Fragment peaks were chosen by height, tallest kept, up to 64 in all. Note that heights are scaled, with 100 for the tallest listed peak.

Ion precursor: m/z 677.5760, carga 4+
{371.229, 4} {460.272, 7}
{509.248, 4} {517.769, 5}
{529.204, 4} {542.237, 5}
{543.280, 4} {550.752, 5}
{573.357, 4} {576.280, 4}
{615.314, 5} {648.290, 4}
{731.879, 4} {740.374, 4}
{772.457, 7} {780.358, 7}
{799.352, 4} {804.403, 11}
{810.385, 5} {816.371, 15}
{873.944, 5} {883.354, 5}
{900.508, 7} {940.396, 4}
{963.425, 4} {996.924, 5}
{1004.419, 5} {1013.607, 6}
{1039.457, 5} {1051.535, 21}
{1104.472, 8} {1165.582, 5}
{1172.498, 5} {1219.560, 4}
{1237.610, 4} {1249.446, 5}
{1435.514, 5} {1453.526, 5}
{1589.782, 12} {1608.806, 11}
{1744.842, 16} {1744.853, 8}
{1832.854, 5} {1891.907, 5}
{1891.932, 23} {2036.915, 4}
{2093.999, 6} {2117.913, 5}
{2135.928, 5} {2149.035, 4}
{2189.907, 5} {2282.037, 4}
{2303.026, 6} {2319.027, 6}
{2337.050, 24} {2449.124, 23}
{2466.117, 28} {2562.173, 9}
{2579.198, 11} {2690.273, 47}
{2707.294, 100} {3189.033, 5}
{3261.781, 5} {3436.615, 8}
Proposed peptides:
#1 KLEGDASDFHEQIADLQAQIAELK with a calcium ion in place of two protons (+37.947 Da) (unlocalised) (confidence 0.90)
Source protein: Myosin-11 (Myh11, O08638)
Assigned peaks:
371.229: b3
460.272: y4
529.204: int. DFHE
542.237: b10-NH3^2
543.280: b5
550.752: b10^2
573.357: y5
772.457: y7
799.352: b8-NH3
804.403: y14^2
816.371: b8
900.508: y8
963.425: b9
1013.607: y9
1237.610: y11
1589.782: y14-H2O
1744.853: y15
1891.932: y16
2093.999: y18
2117.913: b19-NH3
2319.027: b21
2337.050: y21
2449.124: y22-NH3
2466.117: y22
2562.173: y23-NH3
2579.198: y23
2707.294: precursor

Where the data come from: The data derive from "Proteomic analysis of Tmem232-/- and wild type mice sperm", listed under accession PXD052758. Sampled organism(s): Mus musculus. Recorded for this sample: material: sperm from caudal epididymis; time: 8 weeks old; multiplexed genotypes: Tmem232 knockout and wild type. Proteolysis was carried out with trypsin. Spectra from timsTOF Pro. Peaks come from MaxQuant's processed lists, in which most multiply charged fragments are given as 1+.